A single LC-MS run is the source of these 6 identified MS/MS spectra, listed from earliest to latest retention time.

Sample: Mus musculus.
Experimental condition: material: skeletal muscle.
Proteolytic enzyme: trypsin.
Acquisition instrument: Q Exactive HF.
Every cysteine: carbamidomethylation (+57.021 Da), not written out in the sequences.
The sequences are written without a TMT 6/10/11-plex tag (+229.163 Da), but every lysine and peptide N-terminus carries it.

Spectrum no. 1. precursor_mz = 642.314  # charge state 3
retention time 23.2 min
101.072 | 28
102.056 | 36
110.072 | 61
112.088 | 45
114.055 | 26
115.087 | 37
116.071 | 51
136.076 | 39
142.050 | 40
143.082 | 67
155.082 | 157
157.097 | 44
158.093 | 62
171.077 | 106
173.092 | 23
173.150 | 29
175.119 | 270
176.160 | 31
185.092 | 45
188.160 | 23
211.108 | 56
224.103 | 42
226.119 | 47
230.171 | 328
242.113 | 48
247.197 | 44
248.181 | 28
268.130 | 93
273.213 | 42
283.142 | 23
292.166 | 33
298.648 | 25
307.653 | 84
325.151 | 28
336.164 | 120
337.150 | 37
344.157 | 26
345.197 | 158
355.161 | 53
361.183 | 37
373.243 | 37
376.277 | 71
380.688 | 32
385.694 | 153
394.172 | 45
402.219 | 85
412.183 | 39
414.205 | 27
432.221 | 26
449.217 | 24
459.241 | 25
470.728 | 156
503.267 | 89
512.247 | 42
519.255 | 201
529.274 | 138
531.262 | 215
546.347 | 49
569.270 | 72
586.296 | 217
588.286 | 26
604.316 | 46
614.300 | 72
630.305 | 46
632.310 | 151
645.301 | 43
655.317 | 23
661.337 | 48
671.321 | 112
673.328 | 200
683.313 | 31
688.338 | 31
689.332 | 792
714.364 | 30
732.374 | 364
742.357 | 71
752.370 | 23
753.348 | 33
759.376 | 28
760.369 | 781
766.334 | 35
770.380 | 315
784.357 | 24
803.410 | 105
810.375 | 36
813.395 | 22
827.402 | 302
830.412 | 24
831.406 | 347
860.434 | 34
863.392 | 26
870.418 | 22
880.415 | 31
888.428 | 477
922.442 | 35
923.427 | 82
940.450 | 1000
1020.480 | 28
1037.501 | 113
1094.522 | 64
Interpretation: DGETGAAGPP(ox)GPSGPAGER
Probability: 0.90
Chemical formula: C76[13C]4H126N23[15N]O31; Source protein: Collagen alpha-1(II) chain (Col2a1, P28481); Neutral mass: 1923.920 Da
Peak annotations: {"imm(E)": 102.06, "imm(R-NH3)": 112.09, "internal AA-CO": 115.09, "internal AA": 143.08, "internal GP": 155.08, "internal PS-CO": 157.10, "y1-NH3": 158.09, "internal P(ox)G": 171.08, "y1": 175.12, "internal PS": 185.09, "internal PP(ox)": 211.11, "internal GPS-H2O": 224.10, "internal AGP": 226.12, "tag ion": 230.17, "internal GPS": 242.11, "internal GPP(ox)": 268.13, "internal GPAG": 283.14, "internal GPP(ox)G": 325.15, "y3-NH3": 344.16, "b1": 345.20, "internal P(ox)GPS": 355.16, "y3": 361.18, "y8++": 385.69, "b2": 402.22, "internal P(ox)GPSG": 412.18, "y9++": 414.21, "y4": 432.22, "y10++": 470.73, "a3": 503.27, "y5-NH3": 512.25, "y11++": 519.26, "y5": 529.27, "b3": 531.26, "y6-NH3": 569.27, "y6": 586.30, "a4": 604.32, "b4-H2O": 614.30, "b4": 632.31, "y7-H2O": 655.32, "a5": 661.34, "b5-H2O": 671.32, "y7": 673.33, "b5": 689.33, "a6": 732.37, "b6-H2O": 742.36, "y8-H2O": 752.37, "y8-NH3": 753.35, "b6": 760.37, "y8": 770.38, "a7": 803.41, "y9-NH3": 810.38, "b7-H2O": 813.40, "y9": 827.40, "b7": 831.41, "a8": 860.43, "b8-H2O": 870.42, "b8": 888.43, "y10-H2O": 922.44, "y10-NH3": 923.43, "y10": 940.45, "y11-NH3": 1020.48, "y11": 1037.50, "y12": 1094.52}

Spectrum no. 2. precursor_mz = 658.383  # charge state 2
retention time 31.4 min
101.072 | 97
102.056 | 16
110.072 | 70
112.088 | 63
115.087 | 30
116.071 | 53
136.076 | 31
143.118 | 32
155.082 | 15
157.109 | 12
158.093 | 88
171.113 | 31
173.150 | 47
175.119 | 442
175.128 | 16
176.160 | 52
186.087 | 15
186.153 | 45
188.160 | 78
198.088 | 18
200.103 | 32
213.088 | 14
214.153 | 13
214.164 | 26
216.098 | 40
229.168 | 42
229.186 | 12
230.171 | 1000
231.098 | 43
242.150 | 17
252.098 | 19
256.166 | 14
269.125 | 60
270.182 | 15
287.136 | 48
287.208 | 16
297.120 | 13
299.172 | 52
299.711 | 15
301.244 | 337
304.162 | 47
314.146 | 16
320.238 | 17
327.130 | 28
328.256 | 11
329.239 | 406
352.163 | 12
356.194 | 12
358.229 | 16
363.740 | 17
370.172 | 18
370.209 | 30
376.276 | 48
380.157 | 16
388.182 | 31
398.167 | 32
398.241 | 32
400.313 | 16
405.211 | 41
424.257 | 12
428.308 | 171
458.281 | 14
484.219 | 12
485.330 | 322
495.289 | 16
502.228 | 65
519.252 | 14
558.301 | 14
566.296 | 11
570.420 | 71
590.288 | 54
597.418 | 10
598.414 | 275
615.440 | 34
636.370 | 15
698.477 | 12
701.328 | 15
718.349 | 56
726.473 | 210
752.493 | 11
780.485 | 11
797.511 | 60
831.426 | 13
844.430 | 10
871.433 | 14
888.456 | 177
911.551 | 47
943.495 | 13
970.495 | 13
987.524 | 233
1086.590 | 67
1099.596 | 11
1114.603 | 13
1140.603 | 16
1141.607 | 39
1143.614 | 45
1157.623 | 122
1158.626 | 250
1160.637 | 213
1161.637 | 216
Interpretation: VVGIQANTER
Probability: 0.99
Chemical formula: C53[13C]4H99N16[15N]O18; Neutral mass: 1314.751 Da
Peak annotations: {"imm(Q)": 101.07, "imm(E)": 102.06, "imm(R-NH3)": 112.09, "internal GI-CO": 143.12, "y1-H2O": 157.11, "y1-NH3": 158.09, "internal GI": 171.11, "y1": 175.12, "internal AN": 186.09, "internal NT-H2O": 198.09, "internal QA": 200.10, "internal TE-H2O": 213.09, "internal NT": 216.10, "tag ion": 230.17, "internal TE": 231.10, "internal IQ": 242.15, "internal VGI": 270.18, "y2-NH3": 287.14, "internal GIQ": 299.17, "a1": 301.24, "y2": 304.16, "internal QAN": 314.15, "b1": 329.24, "internal GIQA": 370.21, "y3-NH3": 388.18, "internal VGIQ": 398.24, "a2": 400.31, "y3": 405.21, "b2": 428.31, "b3": 485.33, "y4-NH3": 502.23, "y4": 519.25, "a4": 570.42, "y5": 590.29, "b4": 598.41, "a5": 698.48, "y6-NH3": 701.33, "y6": 718.35, "b5": 726.47, "b6-NH3": 780.49, "b6": 797.51, "y7": 831.43, "y8-NH3": 871.43, "y8": 888.46, "b7": 911.55, "y9-NH3": 970.50, "y9": 987.52}

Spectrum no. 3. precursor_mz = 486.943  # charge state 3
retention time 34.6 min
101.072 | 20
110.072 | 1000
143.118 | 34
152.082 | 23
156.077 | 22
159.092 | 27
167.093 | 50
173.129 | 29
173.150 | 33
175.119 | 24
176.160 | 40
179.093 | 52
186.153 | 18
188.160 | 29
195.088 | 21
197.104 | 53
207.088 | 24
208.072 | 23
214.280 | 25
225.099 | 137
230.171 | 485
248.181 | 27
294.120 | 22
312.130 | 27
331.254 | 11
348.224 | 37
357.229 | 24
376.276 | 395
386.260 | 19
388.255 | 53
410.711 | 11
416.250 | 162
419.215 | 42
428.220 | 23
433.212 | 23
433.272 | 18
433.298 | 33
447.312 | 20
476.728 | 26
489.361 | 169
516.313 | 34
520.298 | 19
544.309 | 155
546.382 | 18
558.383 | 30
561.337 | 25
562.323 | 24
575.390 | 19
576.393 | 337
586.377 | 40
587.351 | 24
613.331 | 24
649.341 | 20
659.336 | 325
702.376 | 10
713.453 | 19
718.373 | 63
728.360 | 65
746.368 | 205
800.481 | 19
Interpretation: WQN(deam)SHSIK
Probability: 0.99
Chemical formula: C60[13C]8H105N15[15N]2O18; Neutral mass: 1457.807 Da
Peak annotations: {"imm(Q)": 101.07, "imm(H)": 110.07, "imm(W)": 159.09, "internal SH-CO": 197.10, "internal SH-H2O": 207.09, "internal SH": 225.10, "tag ion": 230.17, "internal SHS-H2O": 294.12, "internal SHS": 312.13, "y4-H2O++": 348.22, "y4++": 357.23, "y1": 376.28, "a1": 388.26, "b1": 416.25, "b5-H2O++": 433.21, "b6-H2O++": 476.73, "y2": 489.36, "a2": 516.31, "b2": 544.31, "y3-H2O": 558.38, "y3": 576.39, "b3": 659.34, "y4": 713.45, "a4": 718.37, "b4-H2O": 728.36, "b4": 746.37, "y5": 800.48}

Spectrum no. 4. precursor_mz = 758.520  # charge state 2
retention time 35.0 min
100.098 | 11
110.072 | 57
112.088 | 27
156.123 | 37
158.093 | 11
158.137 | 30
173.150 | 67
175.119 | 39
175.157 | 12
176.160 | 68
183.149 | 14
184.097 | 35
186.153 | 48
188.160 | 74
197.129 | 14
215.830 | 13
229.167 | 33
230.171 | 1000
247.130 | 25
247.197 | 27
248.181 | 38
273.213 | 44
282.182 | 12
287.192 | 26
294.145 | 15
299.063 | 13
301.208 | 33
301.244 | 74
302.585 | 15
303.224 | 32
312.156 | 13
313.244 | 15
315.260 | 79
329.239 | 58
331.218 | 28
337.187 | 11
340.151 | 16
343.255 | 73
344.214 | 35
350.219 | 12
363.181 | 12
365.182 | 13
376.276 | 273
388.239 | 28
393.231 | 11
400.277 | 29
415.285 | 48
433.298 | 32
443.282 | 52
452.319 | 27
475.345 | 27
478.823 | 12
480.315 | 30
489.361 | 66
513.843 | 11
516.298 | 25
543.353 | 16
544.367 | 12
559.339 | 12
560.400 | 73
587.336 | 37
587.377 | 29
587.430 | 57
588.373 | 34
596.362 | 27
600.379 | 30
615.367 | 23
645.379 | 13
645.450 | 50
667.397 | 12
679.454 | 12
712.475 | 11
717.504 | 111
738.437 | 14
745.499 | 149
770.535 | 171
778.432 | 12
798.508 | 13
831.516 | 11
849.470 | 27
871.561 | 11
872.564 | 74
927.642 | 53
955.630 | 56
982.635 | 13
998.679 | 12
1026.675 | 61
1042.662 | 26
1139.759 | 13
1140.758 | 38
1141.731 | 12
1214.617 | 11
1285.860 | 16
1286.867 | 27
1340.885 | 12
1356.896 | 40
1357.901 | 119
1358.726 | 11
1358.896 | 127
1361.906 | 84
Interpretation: TGKPIAIK isolated at M+1
Probability: 0.98
Chemical formula: C62[13C]12H130N13[15N]3O16; Source protein: Cold shock domain-containing protein E1 (Csde1, Q91W50); Neutral mass: 1515.025 Da (M+1 peak)
Peak annotations: {"tag ion": 230.17, "internal PIA": 282.18, "a1": 303.22, "b1": 331.22, "y1": 376.28, "b2": 388.24, "y2": 489.36, "b6++": 513.84, "y3": 560.40, "a3": 717.50, "b3": 745.50, "y5": 770.54, "a5": 927.64, "b5": 955.63, "a6": 998.68, "b6": 1026.68, "b7": 1139.76, "b7 13C": 1140.76}

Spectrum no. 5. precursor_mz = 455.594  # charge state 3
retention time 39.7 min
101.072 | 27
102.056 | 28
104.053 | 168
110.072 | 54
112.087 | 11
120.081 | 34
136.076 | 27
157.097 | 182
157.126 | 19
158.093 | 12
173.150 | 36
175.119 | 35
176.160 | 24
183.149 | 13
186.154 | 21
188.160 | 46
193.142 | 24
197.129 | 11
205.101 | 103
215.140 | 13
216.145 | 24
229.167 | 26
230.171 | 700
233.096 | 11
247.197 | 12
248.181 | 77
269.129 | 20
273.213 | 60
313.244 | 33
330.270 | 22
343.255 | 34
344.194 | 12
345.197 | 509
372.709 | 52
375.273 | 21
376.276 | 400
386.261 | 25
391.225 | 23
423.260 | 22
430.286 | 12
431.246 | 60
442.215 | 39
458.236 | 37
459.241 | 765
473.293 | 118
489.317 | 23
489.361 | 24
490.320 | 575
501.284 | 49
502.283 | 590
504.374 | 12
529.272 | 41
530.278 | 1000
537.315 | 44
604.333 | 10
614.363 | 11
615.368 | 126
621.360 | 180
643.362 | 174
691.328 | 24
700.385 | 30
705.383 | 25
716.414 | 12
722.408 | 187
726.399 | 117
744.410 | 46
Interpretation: N(deam)NAITMNK
Probability: 0.98
Chemical formula: C52[13C]8H103N13[15N]2O18S; Source protein: Nebulin (Neb, A0A571BF58); Neutral mass: 1363.760 Da
Peak annotations: {"imm(M)": 104.05, "internal IT-H2O": 197.13, "internal TM-CO": 205.10, "internal IT": 215.14, "tag ion": 230.17, "internal TM": 233.10, "b1": 345.20, "y1": 376.28, "a2": 431.25, "b2-NH3": 442.22, "b2": 459.24, "y2-NH3": 473.29, "y2": 490.32, "a3": 502.28, "b3": 530.28, "y3-NH3": 604.33, "a4": 615.37, "y3": 621.36, "b4": 643.36, "y4-NH3": 705.38, "a5": 716.41, "y4": 722.41, "b5-H2O": 726.40, "b5": 744.41}

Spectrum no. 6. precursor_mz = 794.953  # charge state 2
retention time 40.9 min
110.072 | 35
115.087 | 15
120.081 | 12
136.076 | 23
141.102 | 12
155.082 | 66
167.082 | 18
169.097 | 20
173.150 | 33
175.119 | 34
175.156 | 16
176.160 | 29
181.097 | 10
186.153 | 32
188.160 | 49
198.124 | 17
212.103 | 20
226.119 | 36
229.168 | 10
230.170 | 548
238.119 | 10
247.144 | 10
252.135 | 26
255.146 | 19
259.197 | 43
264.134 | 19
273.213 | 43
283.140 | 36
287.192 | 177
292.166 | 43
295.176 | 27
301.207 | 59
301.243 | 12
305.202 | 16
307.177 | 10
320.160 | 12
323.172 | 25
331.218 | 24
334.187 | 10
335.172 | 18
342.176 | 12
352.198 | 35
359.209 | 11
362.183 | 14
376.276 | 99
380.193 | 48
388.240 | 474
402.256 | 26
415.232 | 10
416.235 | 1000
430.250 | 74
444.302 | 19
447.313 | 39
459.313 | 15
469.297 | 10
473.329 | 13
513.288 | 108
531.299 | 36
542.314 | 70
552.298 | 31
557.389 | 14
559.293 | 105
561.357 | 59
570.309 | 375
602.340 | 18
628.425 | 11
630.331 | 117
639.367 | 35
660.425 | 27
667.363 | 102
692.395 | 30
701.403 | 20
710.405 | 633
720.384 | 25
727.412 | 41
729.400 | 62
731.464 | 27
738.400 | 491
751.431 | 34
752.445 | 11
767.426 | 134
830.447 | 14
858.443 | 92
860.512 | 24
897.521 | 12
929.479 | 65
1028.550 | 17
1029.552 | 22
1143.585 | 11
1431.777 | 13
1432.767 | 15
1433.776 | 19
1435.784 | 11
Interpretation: AEEAVEAVNAK
Probability: 0.90
Chemical formula: C63[13C]8H119N15[15N]2O23; Neutral mass: 1587.891 Da
Peak annotations: {"tag ion": 230.17, "a1": 273.21, "b1": 301.21, "y1": 376.28, "a2": 402.26, "b2": 430.25, "y2": 447.31, "a3": 531.30, "b3": 559.29, "y3": 561.36, "a4": 602.34, "b4": 630.33, "y4": 660.43, "a5": 701.40, "b5": 729.40, "y5": 731.46, "a6": 830.45, "b6": 858.44, "y6": 860.51, "b7": 929.48, "b8": 1028.55}